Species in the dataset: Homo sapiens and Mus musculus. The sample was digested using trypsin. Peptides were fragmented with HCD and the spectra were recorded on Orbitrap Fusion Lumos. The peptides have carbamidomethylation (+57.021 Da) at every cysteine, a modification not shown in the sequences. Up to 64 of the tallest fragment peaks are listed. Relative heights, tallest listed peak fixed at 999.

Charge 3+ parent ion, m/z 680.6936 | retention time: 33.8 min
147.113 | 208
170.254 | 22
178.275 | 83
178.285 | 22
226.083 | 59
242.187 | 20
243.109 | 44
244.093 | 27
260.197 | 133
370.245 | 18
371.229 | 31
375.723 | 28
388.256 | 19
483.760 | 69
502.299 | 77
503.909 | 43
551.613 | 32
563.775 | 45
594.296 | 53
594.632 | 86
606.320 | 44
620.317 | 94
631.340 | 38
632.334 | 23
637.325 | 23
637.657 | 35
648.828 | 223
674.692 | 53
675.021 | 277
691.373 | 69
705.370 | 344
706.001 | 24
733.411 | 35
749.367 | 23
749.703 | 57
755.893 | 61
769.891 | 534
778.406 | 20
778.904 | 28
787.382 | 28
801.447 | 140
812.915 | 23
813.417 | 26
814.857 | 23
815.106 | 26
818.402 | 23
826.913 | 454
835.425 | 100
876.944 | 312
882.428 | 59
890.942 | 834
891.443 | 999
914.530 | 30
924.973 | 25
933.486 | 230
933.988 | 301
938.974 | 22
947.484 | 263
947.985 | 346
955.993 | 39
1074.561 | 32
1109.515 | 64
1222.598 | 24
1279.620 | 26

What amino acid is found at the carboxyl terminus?
Lysine, written K.

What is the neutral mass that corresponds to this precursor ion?
It is 2039.059 Da, since (m/z − 1.00728) × 3 gives that value.

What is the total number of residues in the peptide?
Length: 17 residues.

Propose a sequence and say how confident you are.
[Gln->pyro-Glu]-QVRNLRSECIGLENQIK - very high, 99%

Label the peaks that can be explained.
147.113 [y1 +K], 260.197 [y2 +I], 388.256 [y3 +Q], 502.299 [y4 +N], 631.340 [y5 +E], 801.447 [y7 +GL], 914.530 [y8 +I], 1074.561 [y9 +C], 375.723 [b6^2], 483.760 [b8^2 +SE], 563.775 [b9^2 +C], 620.317 [b10^2 +I], 648.828 [b11^2 +G], 705.370 [b12^2 +L], 769.891 [b13^2 +E], 826.913 [b14^2 +N], 890.942 [b15^2 +Q], 947.484 [b16^2 +I], 242.187 [y2-H2O], 370.245 [y3-H2O], 371.229 [y3-NH3], 733.411 [b6-NH3], 1109.515 [b9-NH3], 1222.598 [b10-NH3], 1279.620 [b11-NH3], 818.402 [b14-NH3^2], 882.428 [b15-NH3^2], 938.974 [b16-NH3^2], 674.692 [precursor-H2O^3], 675.021 [precursor-NH3^3], 226.083 [int EN-H2O], 243.109 [int NQ], 244.093 [int EN], 891.443 [b15^2 M+1], 947.985 [b16^2 M+1]

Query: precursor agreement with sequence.
The expected m/z is 680.6933, making the error +0.4 ppm.